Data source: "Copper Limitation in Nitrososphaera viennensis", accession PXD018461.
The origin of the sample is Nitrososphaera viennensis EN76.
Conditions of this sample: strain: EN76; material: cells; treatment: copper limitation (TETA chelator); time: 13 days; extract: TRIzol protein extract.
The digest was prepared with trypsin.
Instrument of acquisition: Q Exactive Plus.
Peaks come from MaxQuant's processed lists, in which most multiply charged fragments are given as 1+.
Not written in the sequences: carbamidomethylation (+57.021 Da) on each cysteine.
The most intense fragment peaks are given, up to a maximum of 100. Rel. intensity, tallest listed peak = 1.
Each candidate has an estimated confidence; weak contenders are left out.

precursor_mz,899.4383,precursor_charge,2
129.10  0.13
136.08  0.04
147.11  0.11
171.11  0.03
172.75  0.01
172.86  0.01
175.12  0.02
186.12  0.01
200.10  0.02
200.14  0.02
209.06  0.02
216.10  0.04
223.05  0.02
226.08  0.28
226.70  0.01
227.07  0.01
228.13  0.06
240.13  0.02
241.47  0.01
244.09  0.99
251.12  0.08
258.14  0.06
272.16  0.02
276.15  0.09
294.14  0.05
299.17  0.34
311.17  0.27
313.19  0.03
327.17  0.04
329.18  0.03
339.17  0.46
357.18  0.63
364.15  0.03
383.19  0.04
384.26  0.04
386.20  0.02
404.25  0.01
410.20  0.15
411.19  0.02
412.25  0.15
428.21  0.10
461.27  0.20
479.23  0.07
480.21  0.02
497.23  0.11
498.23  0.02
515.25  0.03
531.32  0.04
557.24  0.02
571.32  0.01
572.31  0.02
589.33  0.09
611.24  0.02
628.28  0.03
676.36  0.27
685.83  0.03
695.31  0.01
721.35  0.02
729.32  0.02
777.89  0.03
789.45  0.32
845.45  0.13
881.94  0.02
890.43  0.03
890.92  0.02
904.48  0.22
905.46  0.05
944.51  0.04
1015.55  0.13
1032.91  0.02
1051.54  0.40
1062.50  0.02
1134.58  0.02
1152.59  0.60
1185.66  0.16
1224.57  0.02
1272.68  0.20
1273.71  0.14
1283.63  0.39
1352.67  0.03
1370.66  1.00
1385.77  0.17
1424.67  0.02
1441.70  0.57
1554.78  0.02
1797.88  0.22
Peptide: ENLASMTFDLSQGKEK
Match confidence: 0.99
Modifications: none; Calculated monoisotopic mass: 1796.8615 Da; Error: +0.3 ppm; Share of listed intensity explained: 79%; From protein: Dihydroxy-acid dehydratase (ilvD, A0A060HN71); Protein positions: 349-364; Organism: Nitrososphaera viennensis; Neutral mass: 1796.862 Da
Peak annotations: 147.11 y1, 276.15 y2, 404.25 y3, 461.27 y4, 589.33 y5, 676.36 y6, 789.45 y7, 904.48 y8, 1051.54 y9, 1152.59 y10, 1283.63 y11, 1370.66 y12, 685.83 y12^2+, 1441.70 y13, 721.35 y13^2+, 1554.78 y14, 777.89 y14^2+, 244.09 b2, 357.18 b3, 428.21 b4, 515.25 b5, 129.10 y1-H2O, 258.14 y2-H2O, 571.32 y5-H2O, 1134.58 y10-H2O, 1424.67 y13-NH3, 226.08 b2-H2O, 227.07 b2-NH3, 339.17 b3-H2O, 410.20 b4-H2O, 411.19 b4-NH3, 497.23 b5-H2O, 628.28 b6-H2O, 216.10 a2, 329.18 a3, 890.43 p-H2O^2+, 890.92 p-NH3^2+, 1797.88 p, 186.12 internal-GK, 200.14 internal-NL-CO, 228.13 internal-NL, 272.16 internal-LAS, 299.17 internal-NLA, 364.15 internal-TFD, 386.20 internal-NLAS